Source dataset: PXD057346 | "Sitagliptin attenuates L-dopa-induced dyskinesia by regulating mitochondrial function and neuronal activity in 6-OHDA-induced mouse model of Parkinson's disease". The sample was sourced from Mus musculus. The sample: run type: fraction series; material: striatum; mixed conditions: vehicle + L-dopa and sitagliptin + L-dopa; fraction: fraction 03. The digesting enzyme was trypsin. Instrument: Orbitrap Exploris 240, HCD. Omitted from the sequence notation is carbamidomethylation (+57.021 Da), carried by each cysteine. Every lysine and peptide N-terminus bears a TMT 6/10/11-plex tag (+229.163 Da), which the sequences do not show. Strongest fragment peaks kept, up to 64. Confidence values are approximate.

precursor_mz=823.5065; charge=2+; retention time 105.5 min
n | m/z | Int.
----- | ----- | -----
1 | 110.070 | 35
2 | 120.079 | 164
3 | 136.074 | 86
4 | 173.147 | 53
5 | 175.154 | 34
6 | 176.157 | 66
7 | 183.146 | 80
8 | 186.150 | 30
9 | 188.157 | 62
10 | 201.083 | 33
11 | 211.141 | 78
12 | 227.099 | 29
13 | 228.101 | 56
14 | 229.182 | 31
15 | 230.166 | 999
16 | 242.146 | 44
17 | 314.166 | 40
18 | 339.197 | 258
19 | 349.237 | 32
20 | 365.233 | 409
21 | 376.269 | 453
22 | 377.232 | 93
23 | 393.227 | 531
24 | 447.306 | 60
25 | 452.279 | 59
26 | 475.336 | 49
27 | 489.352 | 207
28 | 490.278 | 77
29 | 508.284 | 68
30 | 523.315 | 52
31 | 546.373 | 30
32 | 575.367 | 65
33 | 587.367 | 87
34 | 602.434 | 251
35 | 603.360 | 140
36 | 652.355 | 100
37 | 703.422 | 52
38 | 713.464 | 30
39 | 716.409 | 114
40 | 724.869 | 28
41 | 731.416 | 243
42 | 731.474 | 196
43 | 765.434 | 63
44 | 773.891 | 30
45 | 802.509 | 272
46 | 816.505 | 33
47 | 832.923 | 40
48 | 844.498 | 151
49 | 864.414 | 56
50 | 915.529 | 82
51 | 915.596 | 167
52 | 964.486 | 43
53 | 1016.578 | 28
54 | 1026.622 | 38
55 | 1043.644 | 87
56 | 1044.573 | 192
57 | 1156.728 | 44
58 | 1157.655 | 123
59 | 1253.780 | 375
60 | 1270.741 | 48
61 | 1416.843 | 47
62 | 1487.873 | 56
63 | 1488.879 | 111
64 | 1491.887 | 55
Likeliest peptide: YPLQLAELLK
How sure: high
Modifications: only the fixed ones
Molecular formula: C73[13C]8H134N14[15N]2O19
Calculated monoisotopic mass: 1645.0220 Da
Precursor mass error: -14.3 ppm
Bond coverage: 9 of 9
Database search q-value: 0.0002
Neutral mass: 1644.998 Da
Stretches of unproven order: none
Explained peaks: 230.166 is tag ion, 393.227 is b1, 376.269 is y1, 365.233 is a1, 1253.780 is y9, 802.509 is y5, 339.197 is PLQ internal, 602.434 is y3, 731.416 is b4, 489.352 is y2, 731.474 is y4, 1044.573 is b7, 915.596 is y6, 844.498 is b5, 603.360 is b3, 1157.655 is b8, 652.355 is PLQLAE internal, 1043.644 is y7, 136.074 is immonium Y, 915.529 is b6, 183.146 is PL-CO internal, 211.141 is PL internal, 490.278 is b2, 575.367 is a3, 452.279 is PLQL internal, 703.422 is a4, 523.315 is PLQLA internal, 1270.741 is b9, 1156.728 is y8, 242.146 is LQ internal, 314.166 is LAE internal, 1026.622 is y7-NH3, 816.505 is a5, 201.083 is AE internal, 713.464 is y4-H2O, 1016.578 is a7